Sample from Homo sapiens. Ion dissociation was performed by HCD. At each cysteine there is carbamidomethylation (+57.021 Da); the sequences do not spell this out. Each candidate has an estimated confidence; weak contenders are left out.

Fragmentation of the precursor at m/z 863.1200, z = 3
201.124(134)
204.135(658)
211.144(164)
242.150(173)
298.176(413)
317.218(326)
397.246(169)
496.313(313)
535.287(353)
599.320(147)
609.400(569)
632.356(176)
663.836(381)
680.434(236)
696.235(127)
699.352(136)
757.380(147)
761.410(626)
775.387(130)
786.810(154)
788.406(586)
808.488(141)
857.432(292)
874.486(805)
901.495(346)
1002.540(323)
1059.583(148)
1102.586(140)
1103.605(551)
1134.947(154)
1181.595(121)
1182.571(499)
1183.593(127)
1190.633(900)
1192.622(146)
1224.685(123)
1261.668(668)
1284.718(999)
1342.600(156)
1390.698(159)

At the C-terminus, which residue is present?
The residue is lysine (K).

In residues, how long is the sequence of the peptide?
Its length is 24 residues.

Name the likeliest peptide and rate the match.
LPLTALAQNM[+15.9949]QEASTQLEDSLLGK - 99%

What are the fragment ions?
[(201.124, "int SL"), (204.135, "y2"), (211.144, "b2"), (242.150, "int QL"), (317.218, "y3"), (496.313, "b5"), (609.400, "b6"), (632.356, "y6"), (680.434, "b7"), (761.410, "y7"), (808.488, "b8"), (857.432, "precursor-NH3+++"), (874.486, "y8"), (1002.540, "y9"), (1103.605, "y10"), (1190.633, "y11"), (1261.668, "y12"), (1390.698, "y13")]

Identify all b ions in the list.
b2, b5, b6, b7 and b8.